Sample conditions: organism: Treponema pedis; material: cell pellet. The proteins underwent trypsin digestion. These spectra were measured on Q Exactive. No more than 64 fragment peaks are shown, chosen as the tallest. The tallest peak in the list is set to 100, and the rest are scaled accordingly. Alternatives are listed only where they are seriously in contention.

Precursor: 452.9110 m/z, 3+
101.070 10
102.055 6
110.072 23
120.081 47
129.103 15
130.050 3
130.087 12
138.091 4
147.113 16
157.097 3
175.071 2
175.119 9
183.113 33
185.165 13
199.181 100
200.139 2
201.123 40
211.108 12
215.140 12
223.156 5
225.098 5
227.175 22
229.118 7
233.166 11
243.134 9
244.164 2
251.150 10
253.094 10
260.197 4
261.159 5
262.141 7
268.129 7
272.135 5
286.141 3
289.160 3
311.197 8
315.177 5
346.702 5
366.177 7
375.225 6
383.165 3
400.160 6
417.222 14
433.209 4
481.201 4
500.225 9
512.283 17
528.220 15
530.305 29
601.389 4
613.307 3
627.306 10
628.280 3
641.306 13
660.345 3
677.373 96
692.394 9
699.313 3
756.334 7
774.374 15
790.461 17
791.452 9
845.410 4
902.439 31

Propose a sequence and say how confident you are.
LIEVGAFDHLDK
Confidence: 0.99

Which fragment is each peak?
* 199.181 = a2
* 120.081 = imm. F
* 902.439 = y8
* 110.072 = imm. H
* 227.175 = b2
* 512.283 = y4
* 147.113 = y1
* 129.103 = y1-H2O
* 774.374 = y6
* 130.087 = y1-NH3
* 627.306 = y5
* 366.177 = internal DHL
* 262.141 = y2
* 268.129 = internal EVG-H2O
* 102.055 = imm. E
* 400.160 = internal FDH
* 375.225 = y3
* 481.201 = internal DHLD
* 845.410 = y7
* 613.307 = y11-H2O^2
* 286.141 = internal EVG

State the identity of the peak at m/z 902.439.
The peak at m/z 902.439 comes from y8, that is, the last 8 residues (GAFDHLDK), charge 1+.

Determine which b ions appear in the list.
b2.